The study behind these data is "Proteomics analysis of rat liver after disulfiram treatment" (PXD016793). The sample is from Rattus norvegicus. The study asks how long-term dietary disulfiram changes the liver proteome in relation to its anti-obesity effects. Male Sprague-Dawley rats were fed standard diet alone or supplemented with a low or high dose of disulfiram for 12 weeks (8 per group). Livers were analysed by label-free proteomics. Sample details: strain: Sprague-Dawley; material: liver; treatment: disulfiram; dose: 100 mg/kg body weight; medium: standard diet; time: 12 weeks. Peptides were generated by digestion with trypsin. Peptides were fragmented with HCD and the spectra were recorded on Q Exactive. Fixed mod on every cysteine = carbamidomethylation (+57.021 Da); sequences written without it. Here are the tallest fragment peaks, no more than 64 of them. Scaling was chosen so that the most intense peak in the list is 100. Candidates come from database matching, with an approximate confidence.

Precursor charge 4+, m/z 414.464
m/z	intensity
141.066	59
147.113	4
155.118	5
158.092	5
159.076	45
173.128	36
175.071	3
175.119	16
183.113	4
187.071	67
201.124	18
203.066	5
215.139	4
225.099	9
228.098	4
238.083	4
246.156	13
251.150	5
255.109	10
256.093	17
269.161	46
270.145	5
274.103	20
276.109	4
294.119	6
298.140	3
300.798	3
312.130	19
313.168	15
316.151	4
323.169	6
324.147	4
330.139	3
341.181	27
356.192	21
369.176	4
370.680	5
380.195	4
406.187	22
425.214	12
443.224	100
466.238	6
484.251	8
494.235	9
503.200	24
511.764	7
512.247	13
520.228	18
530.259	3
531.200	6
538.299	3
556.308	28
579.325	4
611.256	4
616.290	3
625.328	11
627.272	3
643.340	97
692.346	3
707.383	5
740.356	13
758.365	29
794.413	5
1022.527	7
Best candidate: AKEHLQSLDINCAR
Confidence: 99%
Mods: only the fixed ones
Chemical formula: C68H115N23O23S
Matched intensity: 15%
Cleavages seen: 9 of 13
Source protein: Cytochrome P450 2E1 (Cyp2e1, P05182)
Organism: Rattus norvegicus
Neutral mass: 1653.827 Da
Order not fixed by the main ion series: A1-H4, L8-D9
Marked peaks:
mz,ion
158.092,y1-NH3
175.119,y1
183.113,b2-NH3
246.156,y2
406.187,y3
466.238,b4
503.200,y4-NH3
511.764,b9^2
520.228,y4
579.325,b5
616.290,y5-NH3
625.328,b11^2
707.383,b6
794.413,b7
1022.527,b9